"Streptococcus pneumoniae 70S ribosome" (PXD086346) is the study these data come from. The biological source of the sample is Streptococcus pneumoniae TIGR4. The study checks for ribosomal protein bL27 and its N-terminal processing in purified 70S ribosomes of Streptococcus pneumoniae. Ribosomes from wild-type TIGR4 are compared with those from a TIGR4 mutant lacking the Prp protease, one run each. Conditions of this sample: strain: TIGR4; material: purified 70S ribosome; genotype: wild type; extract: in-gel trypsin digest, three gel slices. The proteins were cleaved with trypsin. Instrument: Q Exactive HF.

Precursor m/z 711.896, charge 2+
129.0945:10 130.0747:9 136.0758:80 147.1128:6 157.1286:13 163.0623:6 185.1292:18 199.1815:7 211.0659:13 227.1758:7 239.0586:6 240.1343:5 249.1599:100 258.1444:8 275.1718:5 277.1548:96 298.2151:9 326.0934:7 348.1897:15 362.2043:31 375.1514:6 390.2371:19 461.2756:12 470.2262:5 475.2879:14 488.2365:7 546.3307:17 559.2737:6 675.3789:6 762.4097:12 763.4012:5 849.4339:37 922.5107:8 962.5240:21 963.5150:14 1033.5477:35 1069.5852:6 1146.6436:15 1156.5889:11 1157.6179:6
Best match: YLIALSSEALSQK
Probability: 99%
Runners-up: none in contention
Mods: none | Formula: C64H107N15O21 | Theoretical neutral mass: 1421.7766 Da | Explained intensity: 79% | Bond coverage: 11 of 12 | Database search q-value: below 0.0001 | From protein: Na/Pi cotransporter II-related protein (SP_0496, A0A0H2UNQ0) | Protein positions: 394-406 | Protein's organism: Streptococcus pneumoniae | Measured neutral mass: 1421.777 Da
Assigned peaks: 249.1599 (a2), 277.1548 (b2), 136.0758 (imm(Y)), 849.4339 (y8), 1033.5477 (y10), 362.2043 (y3), 962.5240 (y9), 390.2371 (b3), 185.1292 (internal IA), 546.3307 (y5), 1146.6436 (y11), 475.2879 (y4), 461.2756 (b4), 762.4097 (y7), 298.2151 (internal LIA), 258.1444 (y2-NH3), 227.1758 (internal LI), 199.1815 (internal LI-CO), 375.1514 (internal SSEA), 147.1128 (y1), 675.3789 (y6), 275.1718 (y2)